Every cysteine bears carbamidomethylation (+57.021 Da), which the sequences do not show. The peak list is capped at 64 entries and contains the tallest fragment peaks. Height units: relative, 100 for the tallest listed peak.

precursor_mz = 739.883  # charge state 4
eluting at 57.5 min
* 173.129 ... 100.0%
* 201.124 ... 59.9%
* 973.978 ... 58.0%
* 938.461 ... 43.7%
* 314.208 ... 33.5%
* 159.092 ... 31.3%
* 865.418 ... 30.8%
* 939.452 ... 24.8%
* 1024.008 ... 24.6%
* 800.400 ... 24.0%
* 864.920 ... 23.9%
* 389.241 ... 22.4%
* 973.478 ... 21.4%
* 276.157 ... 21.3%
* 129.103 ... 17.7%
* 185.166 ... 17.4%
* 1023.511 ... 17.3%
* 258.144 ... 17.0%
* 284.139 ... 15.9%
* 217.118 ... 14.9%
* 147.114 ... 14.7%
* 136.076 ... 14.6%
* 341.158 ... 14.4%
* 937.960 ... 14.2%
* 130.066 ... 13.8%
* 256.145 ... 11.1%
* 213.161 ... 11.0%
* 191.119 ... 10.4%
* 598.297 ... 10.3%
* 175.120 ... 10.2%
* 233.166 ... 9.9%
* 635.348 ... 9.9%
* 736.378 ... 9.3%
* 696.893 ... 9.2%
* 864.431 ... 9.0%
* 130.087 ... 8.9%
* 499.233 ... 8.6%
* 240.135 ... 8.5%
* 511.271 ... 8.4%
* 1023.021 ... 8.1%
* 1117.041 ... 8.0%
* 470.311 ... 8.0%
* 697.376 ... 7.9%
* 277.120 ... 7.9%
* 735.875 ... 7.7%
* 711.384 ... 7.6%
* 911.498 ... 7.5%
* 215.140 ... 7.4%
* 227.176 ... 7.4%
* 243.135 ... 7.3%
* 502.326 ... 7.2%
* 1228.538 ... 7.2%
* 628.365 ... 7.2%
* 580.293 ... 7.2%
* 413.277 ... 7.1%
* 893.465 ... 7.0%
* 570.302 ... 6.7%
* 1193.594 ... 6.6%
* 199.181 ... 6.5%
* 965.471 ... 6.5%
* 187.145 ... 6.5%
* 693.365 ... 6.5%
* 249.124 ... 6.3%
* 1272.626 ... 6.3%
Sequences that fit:
  SIIVSAGPWVAFEQ(deam)SNFRGEMFILEK - 50%
  SIIVSAGPWVAFEQSN(deam)FRGEMFILEK - 45%
The doubt is over which residue is modified.
Protein match: Beta-crystallin B1 (CRYBB1, P53674)
Position in protein: 93-118
Interpreted peaks (first sequence):
mz,ion
147.11,y1
276.16,y2
389.24,y3
502.33,y4
635.35,y10++
735.88,y12++
800.40,y13++
864.92,y14++
938.46,y15++
973.98,y16++
1023.51,y17++
1193.59,y20++
1272.63,y22++
201.12,b2
314.21,b3
413.28,b4
628.37,b7
911.50,b9
129.10,y1-H2O
130.09,y1-NH3
258.14,y2-H2O
130.07,y2-NH3++
965.47,y16-NH3++
173.13,a2
185.17,int(IV-CO)
199.18,int(II-CO)
213.16,int(IV)
215.14,int(LE-CO)
227.18,int(II)
243.14,int(LE)
249.12,int(FE-CO)
256.15,int(PW-CO)
277.12,int(FE)
284.14,int(PW)
159.09,imm(W)
736.38,y12++ iso1
865.42,y14++ iso1
1024.01,y17++ iso1

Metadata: Taxon: Homo sapiens. Recorded for this sample: material: lens fiber cells; extract: urea-insoluble fraction; lens region: inner nucleus. The proteins underwent trypsin digestion. The instrument in this experiment was Q Exactive; ions were fragmented by HCD.